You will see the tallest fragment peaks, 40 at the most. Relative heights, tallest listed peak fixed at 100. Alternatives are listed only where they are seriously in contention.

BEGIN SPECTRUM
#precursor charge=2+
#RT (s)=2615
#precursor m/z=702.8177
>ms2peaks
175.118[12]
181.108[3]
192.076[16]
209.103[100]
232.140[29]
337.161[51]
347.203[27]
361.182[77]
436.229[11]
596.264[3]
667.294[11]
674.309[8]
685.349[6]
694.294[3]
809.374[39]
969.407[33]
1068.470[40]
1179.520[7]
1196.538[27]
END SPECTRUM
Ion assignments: 175.12: y1, 347.20: y3, 809.37: y7, 969.41: y8, 1068.47: y9, 1196.54: y10, 667.29: y11 2+, 209.10: b2, 337.16: b3, 436.23: b4, 596.26: b5, 181.11: a2
Candidate: AHQVC(cam)PYSN(deam)ATR
Chance of being right: 0.95
Modified residues: carbamidomethylation on C5 and deamidation on N9
Chemical formula: C58H89N19O20S
Share of listed intensity explained: 71%
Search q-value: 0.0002
Neutral mass: 1403.621 Da

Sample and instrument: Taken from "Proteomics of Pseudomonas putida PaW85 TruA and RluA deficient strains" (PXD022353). Taxonomy: Pseudomonas putida KT2440. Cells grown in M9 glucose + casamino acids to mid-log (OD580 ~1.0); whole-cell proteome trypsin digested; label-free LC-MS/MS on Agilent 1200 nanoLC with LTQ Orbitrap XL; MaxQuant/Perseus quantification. Recorded for this sample: strain: PaW85 (KT2440 isogenic); material: whole cells; genotype: rluA deletion; medium: M9 glucose + casamino acids; time: mid-log phase. Digestion: trypsin. Note that the instrument was LTQ Orbitrap XL.